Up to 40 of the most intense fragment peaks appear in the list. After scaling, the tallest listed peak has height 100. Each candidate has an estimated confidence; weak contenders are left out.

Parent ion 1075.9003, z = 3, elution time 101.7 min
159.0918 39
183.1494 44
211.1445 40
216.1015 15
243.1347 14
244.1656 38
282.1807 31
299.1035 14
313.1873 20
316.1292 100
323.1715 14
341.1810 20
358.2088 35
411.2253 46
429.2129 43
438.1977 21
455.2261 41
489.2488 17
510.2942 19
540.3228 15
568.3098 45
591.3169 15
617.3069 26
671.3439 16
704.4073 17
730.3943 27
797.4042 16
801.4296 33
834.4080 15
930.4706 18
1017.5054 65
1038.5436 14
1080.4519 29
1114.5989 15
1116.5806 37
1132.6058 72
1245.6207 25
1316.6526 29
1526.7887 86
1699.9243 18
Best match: WEILEYGKIPGSVNIPLAEVSEALQMNPK [confident, 99%]
Mods: none
Monoisotopic mass: 3224.6791 Da
Precursor mass error: -0.0 ppm
Backbone bonds with an ion: 17 of 28
From protein: Sulfurtransferase (TSTD3, F6XRG6)
Taxon: Equus caballus
Neutral mass: 3224.679 Da
Residues whose order the peaks leave open: W1-E2, L4-E5, G7-I9, P10-I15, P16-L17, P28-K29
Peak identities: imm. W (159.0918) | IP-CO internal (183.1494) | IP internal (211.1445) | EI internal (243.1347) | y2 (244.1656) | PLA internal (282.1807) | ALQ internal (313.1873) | b2 (316.1292) | y3-NH3 (341.1810) | y3 (358.2088) | PLAE internal (411.2253) | b3 (429.2129) | PGSVN internal (455.2261) | y4 (489.2488) | PLAEV internal (510.2942) | PGSVNI internal (568.3098) | y5 (617.3069) | b5 (671.3439) | y6 (730.3943) | y7 (801.4296) | b6 (834.4080) | y8 (930.4706) | y9 (1017.5054) | y20-H2O 2+ (1038.5436) | b9-H2O (1114.5989) | y10 (1116.5806) | b9 (1132.6058) | y11 (1245.6207) | y12 (1316.6526) | y14 (1526.7887) | b15 (1699.9243)

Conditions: Derived from Equus caballus. Proteins were cut into peptides with trypsin. Fragmentation | HCD.